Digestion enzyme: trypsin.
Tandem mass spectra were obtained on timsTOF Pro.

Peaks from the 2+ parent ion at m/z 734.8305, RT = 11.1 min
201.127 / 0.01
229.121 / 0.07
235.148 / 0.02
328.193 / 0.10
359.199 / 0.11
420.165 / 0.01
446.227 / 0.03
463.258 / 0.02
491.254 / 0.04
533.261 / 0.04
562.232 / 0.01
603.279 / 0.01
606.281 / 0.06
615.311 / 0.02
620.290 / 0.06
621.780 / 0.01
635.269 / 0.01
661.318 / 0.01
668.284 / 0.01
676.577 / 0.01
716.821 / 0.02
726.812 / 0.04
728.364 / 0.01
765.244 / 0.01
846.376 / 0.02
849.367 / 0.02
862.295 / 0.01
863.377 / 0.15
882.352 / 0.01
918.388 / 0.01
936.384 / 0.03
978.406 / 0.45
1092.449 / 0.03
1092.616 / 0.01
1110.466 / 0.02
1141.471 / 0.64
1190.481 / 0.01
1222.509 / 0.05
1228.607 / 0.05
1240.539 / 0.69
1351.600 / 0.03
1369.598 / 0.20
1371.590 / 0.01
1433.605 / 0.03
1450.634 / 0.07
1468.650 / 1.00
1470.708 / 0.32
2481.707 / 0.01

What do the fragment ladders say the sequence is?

The precursor ion (m/z 734.8305, charge 2+) has a neutral mass of 1467.646 Da.

In the y series, reading runs from the C-terminus and begins at water plus a proton (19.018):
y? 359.199: +340.181 = a stretch of undetermined residues
y? 446.227: +87.028 = S
y? 533.261: +87.034 = S
y? 620.290: +87.029 = S
y? 863.377: +243.087 = a gap that may be D + Q, or E + N, or G + W (this step gives no order)
y? 978.406: +115.029 = D
y? 1141.471: +163.065 = Y
y? 1240.539: +99.068 = V
y? 1369.598: +129.059 = E
From the final y ion to the full peptide (MH+): 99.06 = V

b-ion ladder, read starting at the N-terminus, from a single proton (1.007):
b2 229.121: +228.114 = a gap that may be D + L/I, or E + V (this step gives no order)
b3 328.193: +99.072 = V
b4 491.254: +163.061 = Y
b5 606.281: +115.027 = D
b7 849.367: +243.086 = a gap that may be D + Q, or E + N, or G + W (this step gives no order)
b? 1110.466: +261.099 = a gap that may be F + N (this step gives no order)
How far from the last b ion to MH+ minus water? 340.18 = a stretch of undetermined residues

Combined: VEVYD[gap 243.086]SSS[gap 340.181]. These steps give only the mass of each gap.

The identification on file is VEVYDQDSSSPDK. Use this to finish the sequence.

QD accounts for the 243.086 gap (calc. 243.086).
PDK accounts for the 340.181 gap (calc. 340.175).
Total: 1467.637 Da calculated, 1467.646 Da from the precursor.

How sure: 99%
Annotated peaks: a2 201.127, b2 229.121, b3 328.193, y3 359.199, y4 446.227, a4 463.258, b4 491.254, y5 533.261, y10-H2O²⁺ 562.232, b5 606.281, y6 620.290, b7 849.367, y8 863.377, b8-H2O 918.388, y9 978.406, b10-H2O 1092.449, b10 1110.466, y10 1141.471, b11-NH3 1190.481, y11 1240.539, y12 1369.598, p 1468.650